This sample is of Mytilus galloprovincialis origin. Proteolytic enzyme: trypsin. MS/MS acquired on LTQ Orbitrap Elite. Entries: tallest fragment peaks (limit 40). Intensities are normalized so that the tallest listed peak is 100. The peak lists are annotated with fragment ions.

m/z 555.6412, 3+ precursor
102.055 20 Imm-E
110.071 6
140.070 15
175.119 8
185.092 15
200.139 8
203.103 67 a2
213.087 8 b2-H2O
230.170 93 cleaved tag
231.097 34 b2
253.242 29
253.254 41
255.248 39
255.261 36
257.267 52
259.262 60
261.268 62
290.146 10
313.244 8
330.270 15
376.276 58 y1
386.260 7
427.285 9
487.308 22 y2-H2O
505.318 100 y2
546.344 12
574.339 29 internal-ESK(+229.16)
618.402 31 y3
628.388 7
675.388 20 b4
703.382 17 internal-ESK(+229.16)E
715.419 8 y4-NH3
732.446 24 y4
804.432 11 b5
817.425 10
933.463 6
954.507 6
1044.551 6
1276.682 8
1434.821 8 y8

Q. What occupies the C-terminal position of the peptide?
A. Lysine [K].

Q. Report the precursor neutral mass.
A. Multiplying (m/z − 1.00728) by 3 gives a neutral mass of 1663.902 Da.

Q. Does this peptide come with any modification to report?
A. Yes; a TMT 6/10/11-plex tag on K4 and a TMT 6/10/11-plex tag on K10.

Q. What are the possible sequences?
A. {"TESK(+229.16)EENIEK(+229.16)": 0.99}

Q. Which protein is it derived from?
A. Hypoxia up-regulated protein 1 (MGAL_10B092176B, A0A8B6D5X1), residues 361 to 370.

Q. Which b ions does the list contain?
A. b2, b4 and b5.

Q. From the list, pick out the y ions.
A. y1, y2, y3, y4 and y8.